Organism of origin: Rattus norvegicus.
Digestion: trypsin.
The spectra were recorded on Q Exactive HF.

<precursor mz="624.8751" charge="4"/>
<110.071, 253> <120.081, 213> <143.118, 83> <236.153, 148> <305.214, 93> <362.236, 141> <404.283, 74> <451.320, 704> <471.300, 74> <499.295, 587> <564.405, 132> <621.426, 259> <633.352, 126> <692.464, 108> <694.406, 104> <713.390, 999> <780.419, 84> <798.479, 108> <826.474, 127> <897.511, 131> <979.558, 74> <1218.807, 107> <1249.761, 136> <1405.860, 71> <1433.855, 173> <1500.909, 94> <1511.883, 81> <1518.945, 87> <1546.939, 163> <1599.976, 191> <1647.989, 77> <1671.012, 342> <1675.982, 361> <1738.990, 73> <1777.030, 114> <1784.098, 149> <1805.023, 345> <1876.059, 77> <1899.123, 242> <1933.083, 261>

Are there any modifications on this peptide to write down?
Yes. Mods: a TMTpro tag on the N-terminus and a TMTpro tag on K18.

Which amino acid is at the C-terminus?
Lysine, K.

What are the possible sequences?
[+304.2071]-GHVDIAVARPLIEEAGLK[+304.2071]
Estimated probability: 0.99

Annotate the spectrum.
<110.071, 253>[imm. H] <120.081, 213>[?] <143.118, 83>[?] <236.153, 148>[?] <305.214, 93>[cleaved tag] <362.236, 141>[b1] <404.283, 74>[?] <451.320, 704>[y1] <471.300, 74>[a2] <499.295, 587>[b2] <564.405, 132>[y2] <621.426, 259>[y3] <633.352, 126>[?] <692.464, 108>[y4] <694.406, 104>[?] <713.390, 999>[b4] <780.419, 84>[?] <798.479, 108>[a5] <826.474, 127>[b5] <897.511, 131>[b6] <979.558, 74>[?] <1218.807, 107>[?] <1249.761, 136>[?] <1405.860, 71>[a11] <1433.855, 173>[b11] <1500.909, 94>[y11] <1511.883, 81>[?] <1518.945, 87>[a12] <1546.939, 163>[b12] <1599.976, 191>[y12] <1647.989, 77>[a13] <1671.012, 342>[y13] <1675.982, 361>[b13] <1738.990, 73>[?] <1777.030, 114>[a14] <1784.098, 149>[y14] <1805.023, 345>[b14] <1876.059, 77>[b15] <1899.123, 242>[y15] <1933.083, 261>[b16]

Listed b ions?
b1, b2, b4, b5, b6, b11, b12, b13, b14, b15 and b16.

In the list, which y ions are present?
y1, y2, y3, y4, y11, y12, y13, y14 and y15.

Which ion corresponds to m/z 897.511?
At m/z 897.511 the ion is b6, which denotes the first 6 residues (GHVDIA), charge 1+.

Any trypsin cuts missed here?
Zero.